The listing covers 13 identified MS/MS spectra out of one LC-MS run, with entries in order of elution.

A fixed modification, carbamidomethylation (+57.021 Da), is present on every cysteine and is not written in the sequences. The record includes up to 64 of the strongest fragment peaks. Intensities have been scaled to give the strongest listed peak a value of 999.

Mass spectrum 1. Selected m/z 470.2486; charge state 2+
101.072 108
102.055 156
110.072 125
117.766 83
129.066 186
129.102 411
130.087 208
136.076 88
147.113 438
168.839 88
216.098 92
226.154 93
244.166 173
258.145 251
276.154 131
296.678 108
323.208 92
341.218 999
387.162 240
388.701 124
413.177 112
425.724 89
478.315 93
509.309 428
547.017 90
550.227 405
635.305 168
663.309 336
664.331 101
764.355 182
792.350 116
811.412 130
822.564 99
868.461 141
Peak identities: y1 +K 147.113; y2 +P 244.166; y3 +P 341.218; y5 +PA 509.309; y9 868.461; b2 +AG 129.066; b3 +S 216.098; y1-H2O 129.102; y1-NH3 130.087; y2-H2O 226.154; y3-H2O 323.208; y6-H2O²⁺ 296.678; y9-H2O²⁺ 425.724; b5-H2O 413.177; a2 101.072
Likeliest peptide: AGSNTPAPPK
Probability: 0.99

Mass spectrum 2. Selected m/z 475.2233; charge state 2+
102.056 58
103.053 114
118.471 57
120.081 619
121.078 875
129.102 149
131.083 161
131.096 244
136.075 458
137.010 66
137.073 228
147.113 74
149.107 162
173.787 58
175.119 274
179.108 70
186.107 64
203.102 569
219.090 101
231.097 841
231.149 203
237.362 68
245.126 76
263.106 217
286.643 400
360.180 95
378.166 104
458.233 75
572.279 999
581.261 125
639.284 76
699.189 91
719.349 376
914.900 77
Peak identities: y1 +R 175.119; y5 572.279; y5²⁺ 286.643; y6 +F 719.349; y6²⁺ 360.180; b2 +TE 231.097; b3 +F 378.166; a2 203.102; immonium E 102.056; immonium F 120.081
Likeliest peptide: TEFPGQDR
Probability: 0.85

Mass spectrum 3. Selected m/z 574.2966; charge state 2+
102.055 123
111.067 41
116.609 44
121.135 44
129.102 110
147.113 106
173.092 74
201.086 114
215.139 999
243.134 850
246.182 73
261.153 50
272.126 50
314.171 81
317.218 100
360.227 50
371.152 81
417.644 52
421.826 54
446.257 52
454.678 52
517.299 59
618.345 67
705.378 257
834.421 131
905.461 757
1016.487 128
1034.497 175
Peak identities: y1 +K 147.113; y2 +V 246.182; y3 +A 317.218; y4 +E 446.257; y5 +A 517.299; y6 +T 618.345; y7 +S 705.378; y8 +E 834.421; y9 +A 905.461; y10 +E 1034.497; b2 +IE 243.134; b3 +A 314.171; y1-H2O 129.102; y10-H2O 1016.487; a2 215.139; internal-TA 173.092; internal-EA 201.086; internal-AEA 272.126; immonium E 102.055
Likeliest peptide: IEAESTAEAVK
Probability: 0.99

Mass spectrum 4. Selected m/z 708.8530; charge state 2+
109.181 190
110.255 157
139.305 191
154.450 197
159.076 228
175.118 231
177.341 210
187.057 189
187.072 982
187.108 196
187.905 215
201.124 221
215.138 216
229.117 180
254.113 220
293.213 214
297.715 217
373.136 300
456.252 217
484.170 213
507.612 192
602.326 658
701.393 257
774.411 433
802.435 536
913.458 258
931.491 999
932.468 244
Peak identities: y1 +R 175.118; y5 602.326; y6 +V 701.393; y7 +T 802.435; y8 +E 931.491; b2 +GE 187.072; b4 +AD 373.136; y8-H2O 913.458; a2 159.076; internal-TV 201.124; internal-DI 229.117
Likeliest peptide: GEADIETVGLQER
Probability: 0.99

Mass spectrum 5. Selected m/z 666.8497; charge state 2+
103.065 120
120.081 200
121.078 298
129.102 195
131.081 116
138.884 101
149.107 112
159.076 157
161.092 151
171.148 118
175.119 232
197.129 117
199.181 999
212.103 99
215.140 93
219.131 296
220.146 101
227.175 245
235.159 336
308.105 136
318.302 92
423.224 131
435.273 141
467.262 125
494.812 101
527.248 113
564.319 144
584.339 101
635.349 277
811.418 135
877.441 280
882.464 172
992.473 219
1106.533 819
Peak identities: y1 +R 175.119; y3 +FL 435.273; y4 +E 564.319; y5 +A 635.349; y7 +NQ 877.441; y8 +D 992.473; y9 +N 1106.533; b2 +LI 227.175; a2 199.181; immonium F 120.081
Likeliest peptide: LINDNQAEFLR
Probability: 0.99

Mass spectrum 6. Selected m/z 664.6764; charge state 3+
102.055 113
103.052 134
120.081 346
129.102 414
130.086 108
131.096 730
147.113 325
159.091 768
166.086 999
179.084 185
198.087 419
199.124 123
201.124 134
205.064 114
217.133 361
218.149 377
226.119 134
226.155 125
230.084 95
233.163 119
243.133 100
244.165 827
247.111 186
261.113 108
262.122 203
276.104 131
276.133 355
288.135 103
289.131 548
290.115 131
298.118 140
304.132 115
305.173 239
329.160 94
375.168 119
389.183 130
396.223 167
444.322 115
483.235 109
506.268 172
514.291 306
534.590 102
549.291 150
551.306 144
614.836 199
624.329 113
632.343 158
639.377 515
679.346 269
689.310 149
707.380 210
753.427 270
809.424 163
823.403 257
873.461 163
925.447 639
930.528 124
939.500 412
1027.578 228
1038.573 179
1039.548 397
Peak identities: y1 +K 147.113; y2 +A 218.149; y4 +LI 444.322; y8 930.528; y9 +P 1027.578; y9²⁺ 514.291; y12²⁺ +GGS 614.836; y13²⁺ +E 679.346; y15²⁺ +FL 809.424; y17²⁺ +GA 873.461; b2 +VM[Oxidation] 247.111; b3 +G 304.132; b4 +A 375.168; y1-H2O 129.102; y1-NH3 130.086; y2-NH3 201.124; y10-NH3²⁺ 549.291; a3 276.133; immonium E 102.055; immonium F 120.081
Likeliest peptide: VM[Oxidation]GAFLEGGSPDENKLIAK
Probability: 0.99

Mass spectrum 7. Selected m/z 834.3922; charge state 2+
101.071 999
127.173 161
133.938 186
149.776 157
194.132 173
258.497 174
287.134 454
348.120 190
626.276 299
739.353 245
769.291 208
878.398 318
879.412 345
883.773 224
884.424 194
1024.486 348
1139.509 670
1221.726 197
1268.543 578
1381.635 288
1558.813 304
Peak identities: y4 626.276; y5 +I 739.353; y8 +GDI 1024.486; y9 +D 1139.509; y10 +E 1268.543; y11 +L 1381.635; b3 +ASQ 287.134; immonium Q 101.071
Likeliest peptide: ASQLEDGDIICYQR
Probability: 0.90

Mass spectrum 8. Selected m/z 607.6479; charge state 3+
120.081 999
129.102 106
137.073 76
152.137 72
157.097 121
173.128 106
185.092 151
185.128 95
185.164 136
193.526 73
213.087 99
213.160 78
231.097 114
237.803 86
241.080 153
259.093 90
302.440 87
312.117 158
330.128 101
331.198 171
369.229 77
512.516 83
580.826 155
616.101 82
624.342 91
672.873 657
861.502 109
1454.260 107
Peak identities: y3 +PSK 331.198; y8 861.502; y11²⁺ +LGE 580.826; y12²⁺ +S 624.342; y13²⁺ +P 672.873; b2 +EE 259.093; b3 +A 330.128; y1-H2O 129.102; y3-H2O²⁺ 157.097; b2-H2O 241.080; b3-H2O 312.117; a2 231.097; internal-PS 185.092; immonium F 120.081
Likeliest peptide: EEAFPSLGESLTTKPSK
Probability: 0.90

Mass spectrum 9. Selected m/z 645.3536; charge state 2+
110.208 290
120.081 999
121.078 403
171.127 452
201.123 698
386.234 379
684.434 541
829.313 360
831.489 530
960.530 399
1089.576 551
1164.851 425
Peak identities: y6 684.434; y7 +F 831.489; y8 +E 960.530; y9 +E 1089.576; b2 +VT 201.123; immonium F 120.081
Likeliest peptide: VTEEFPELVVK
Probability: 0.90

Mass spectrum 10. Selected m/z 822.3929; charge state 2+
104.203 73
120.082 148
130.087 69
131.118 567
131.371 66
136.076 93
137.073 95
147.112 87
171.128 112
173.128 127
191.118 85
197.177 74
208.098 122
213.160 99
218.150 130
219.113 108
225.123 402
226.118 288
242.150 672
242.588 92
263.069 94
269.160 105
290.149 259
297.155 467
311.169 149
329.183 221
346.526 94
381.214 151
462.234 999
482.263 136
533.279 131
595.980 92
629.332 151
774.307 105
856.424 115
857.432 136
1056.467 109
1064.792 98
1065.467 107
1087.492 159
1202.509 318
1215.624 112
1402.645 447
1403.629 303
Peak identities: y1 +K 147.112; y2 +A 218.150; y3 +Y 381.214; y4 +T 482.263; y5 +F 629.332; y7 +EV 857.432; y9 +DD 1087.492; y10 +D 1202.509; y12 +SL 1402.645; b2 +LQ 242.150; b3 +S 329.183; y1-NH3 130.087; b2-NH3 225.123; b3-H2O 311.169; immonium F 120.082; immonium Y 136.076
Likeliest peptide: LQSLDDDEVFTYAK
Probability: 0.99

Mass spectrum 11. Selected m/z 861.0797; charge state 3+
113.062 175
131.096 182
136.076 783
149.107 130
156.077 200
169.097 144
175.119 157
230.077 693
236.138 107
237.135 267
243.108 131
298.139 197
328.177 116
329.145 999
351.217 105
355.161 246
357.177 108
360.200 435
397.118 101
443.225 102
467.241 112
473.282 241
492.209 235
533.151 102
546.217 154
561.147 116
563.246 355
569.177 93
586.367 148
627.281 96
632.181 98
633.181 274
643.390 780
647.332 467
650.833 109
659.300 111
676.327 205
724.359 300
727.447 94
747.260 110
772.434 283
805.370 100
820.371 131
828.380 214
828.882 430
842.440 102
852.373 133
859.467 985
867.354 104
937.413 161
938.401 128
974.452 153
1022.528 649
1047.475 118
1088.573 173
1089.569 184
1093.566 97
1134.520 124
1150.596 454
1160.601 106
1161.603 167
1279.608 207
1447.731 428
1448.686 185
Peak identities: y1 +R 175.119; y3 +NA 360.200; y4 +I 473.282; y5 +L 586.367; y6 +G 643.390; y7 +E 772.434; y8 +S 859.467; y9 +Y 1022.528; y10 +A 1093.566; y11 +G 1150.596; y12 +E 1279.608; y14 +PA 1447.731; y14²⁺ 724.359; b2 +ND 230.077; b3 +V 329.145; b4 +Y 492.209; b5 +A 563.246; b6 +I 676.327; b7 +E 805.370; b9 +NQ 1047.475; b10 +S 1134.520; y8-NH3 842.440; b5-NH3 546.217; b6-NH3 659.300; internal-PA 169.097; internal-NQ 243.108; internal-PAE 298.139; internal-PAEG 355.161; internal-IEN 357.177; immonium Y 136.076
Likeliest peptide: NDVYAIENQSPAEGAYSEGLINAR
Probability: 0.99

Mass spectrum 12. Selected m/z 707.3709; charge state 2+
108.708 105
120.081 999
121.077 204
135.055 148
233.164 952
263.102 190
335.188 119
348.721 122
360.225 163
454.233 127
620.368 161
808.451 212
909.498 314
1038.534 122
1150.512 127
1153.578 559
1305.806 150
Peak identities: y4 360.225; y6 +FL 620.368; y8 +ST 808.451; y9 +T 909.498; y10 +E 1038.534; y11 +D 1153.578; b11-H2O 1150.512; a2 233.164; internal-FD 263.102; immonium F 120.081
Likeliest peptide: LFDETSTFLGGVK
Probability: 0.99

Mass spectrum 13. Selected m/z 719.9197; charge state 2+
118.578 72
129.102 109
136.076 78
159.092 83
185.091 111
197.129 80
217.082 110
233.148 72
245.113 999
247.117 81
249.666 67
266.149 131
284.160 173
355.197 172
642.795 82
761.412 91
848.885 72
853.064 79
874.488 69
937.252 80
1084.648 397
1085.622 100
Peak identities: y7 761.412; y8 +I 874.488; y10 +PL 1084.648; b2 +SP 185.091; b3 +V 284.160; b4 +A 355.197; b3-H2O 266.149
Likeliest peptide: SPVAPLIELVTGSR
Probability: 0.90

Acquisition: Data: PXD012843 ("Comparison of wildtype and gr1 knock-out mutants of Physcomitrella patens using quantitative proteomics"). This sample is of Physcomitrium patens origin. Peptides were generated by digestion with trypsin. Instrument = Q Exactive; fragmentation = HCD.